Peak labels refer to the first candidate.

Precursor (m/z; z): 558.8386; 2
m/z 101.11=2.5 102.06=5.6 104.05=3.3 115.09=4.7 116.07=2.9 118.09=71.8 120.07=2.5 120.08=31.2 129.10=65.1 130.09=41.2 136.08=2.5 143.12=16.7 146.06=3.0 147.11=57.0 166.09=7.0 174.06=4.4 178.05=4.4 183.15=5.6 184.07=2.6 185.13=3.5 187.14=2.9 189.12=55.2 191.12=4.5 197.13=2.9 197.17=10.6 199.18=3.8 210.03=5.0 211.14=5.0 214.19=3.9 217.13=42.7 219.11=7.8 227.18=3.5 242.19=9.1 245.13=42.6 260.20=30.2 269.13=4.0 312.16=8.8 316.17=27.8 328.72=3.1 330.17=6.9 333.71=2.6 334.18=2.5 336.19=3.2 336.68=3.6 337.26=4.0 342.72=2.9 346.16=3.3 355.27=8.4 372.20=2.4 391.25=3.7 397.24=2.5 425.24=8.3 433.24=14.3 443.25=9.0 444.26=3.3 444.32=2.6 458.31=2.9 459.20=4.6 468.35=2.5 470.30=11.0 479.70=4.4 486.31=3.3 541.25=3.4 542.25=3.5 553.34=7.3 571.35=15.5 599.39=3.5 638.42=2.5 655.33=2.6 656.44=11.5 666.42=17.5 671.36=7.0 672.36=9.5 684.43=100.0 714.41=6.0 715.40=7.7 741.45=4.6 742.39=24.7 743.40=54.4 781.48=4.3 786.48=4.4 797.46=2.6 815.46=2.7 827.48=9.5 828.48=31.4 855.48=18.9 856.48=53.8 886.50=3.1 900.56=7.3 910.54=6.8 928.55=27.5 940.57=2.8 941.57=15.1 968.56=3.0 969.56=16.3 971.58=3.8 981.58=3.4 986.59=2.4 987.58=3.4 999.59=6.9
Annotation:
118.09 → y(1)
189.12 → y(2)
336.19 → y(3)
433.24 → y(4)
242.19 → b(2)
355.27 → b(3)
470.30 → b(4)
571.35 → b(5)
684.43 → b(6)
342.72 → b(6)²⁺
781.48 → b(7)
391.25 → b(7)²⁺
928.55 → b(8)
999.59 → b(9)
337.26 → b(3)-H2O
553.34 → b(5)-H2O
666.42 → b(6)-H2O
333.71 → b(6)-H2O²⁺
910.54 → b(8)-H2O
981.58 → b(9)-H2O
101.11 → a(1)
214.19 → a(2)
656.44 → a(6)
900.56 → a(8)
312.16 → int LDT-H2O
316.17 → int PFA
330.17 → int LDT
443.25 → int LLDT
120.08 → imm(F)
Plausible peptides: {"KLLDTLPFAV": "99%"}
Modifications: none | Monoisotopic mass: 1115.6590 Da | Explained intensity: 39% | Cleavages seen: 8 of 9 | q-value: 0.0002 | Observed mass: 1115.663 Da

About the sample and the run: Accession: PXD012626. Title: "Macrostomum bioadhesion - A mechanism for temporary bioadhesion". Sample source (organism): Macrostomum lignano. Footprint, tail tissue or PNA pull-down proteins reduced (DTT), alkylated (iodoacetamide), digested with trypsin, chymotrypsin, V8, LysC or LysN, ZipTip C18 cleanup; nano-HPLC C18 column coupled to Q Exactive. Experimental condition: strain: DV1; material: tail tissue; extract: deglycosylated. The proteins were cleaved with Lys-N. Measured on Q Exactive (HCD).